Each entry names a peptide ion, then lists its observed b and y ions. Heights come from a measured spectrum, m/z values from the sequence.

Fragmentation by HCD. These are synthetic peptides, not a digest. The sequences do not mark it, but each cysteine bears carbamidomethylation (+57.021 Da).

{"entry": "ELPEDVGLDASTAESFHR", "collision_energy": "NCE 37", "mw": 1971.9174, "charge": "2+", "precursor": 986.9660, "mz": [175.119, 243.134, 312.178, 459.246, 546.278, 675.321, 746.358, 847.406, 934.438, 1005.475, 1120.502, 1233.586, 1290.607, 1389.676, 1504.703, 1633.745, 1730.798], "h": [40, 10, 14, 12, 41, 11, 17, 21, 41, 76, 73, 23, 100, 25, 23, 7, 7], "label": ["y(1)", "b(2)", "y(2)", "y(3)", "y(4)", "y(5)", "y(6)", "y(7)", "y(8)", "y(9)", "y(10)", "y(11)", "y(12)", "y(13)", "y(14)", "y(15)", "y(16)"]}

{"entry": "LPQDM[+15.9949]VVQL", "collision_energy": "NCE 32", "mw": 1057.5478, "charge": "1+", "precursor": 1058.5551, "mz": [211.144, 260.160, 339.203, 359.229, 454.230, 601.265, 700.333, 799.402, 927.460, 945.471], "h": [12, 10, 15, 6, 39, 79, 100, 59, 26, 23], "label": ["b(2)", "y(2)", "b(3)", "y(3)", "b(4)", "b(5)", "b(6)", "b(7)", "b(8)", "y(8)"]}

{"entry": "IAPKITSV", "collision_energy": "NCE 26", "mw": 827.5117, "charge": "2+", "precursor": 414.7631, "mz": [118.086, 185.128, 205.118, 282.181, 322.703, 358.221, 410.276, 419.250, 547.345, 624.408, 644.398, 711.440, 715.435], "h": [6, 37, 6, 1, 76, 2, 2, 2, 4, 2, 100, 3, 14], "label": ["y(1)", "b(2)", "y(2)", "b(3)", "y(6)(2+)", "y(7)(2+)", "b(4)", "y(4)", "y(5)", "b(6)", "y(6)", "b(7)", "y(7)"]}

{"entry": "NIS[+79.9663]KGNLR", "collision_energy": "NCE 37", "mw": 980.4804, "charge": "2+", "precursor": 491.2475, "mz": [175.119, 228.134, 262.117, 288.203, 294.185, 377.684, 402.246, 459.267, 587.362, 754.361], "h": [30, 6, 2, 7, 4, 2, 11, 100, 40, 6], "label": ["y(1)", "b(2)", "b(4)(2+)", "y(2)", "y(5)(2+)", "y(6)(2+)", "y(3)", "y(4)", "y(5)", "y(6)"]}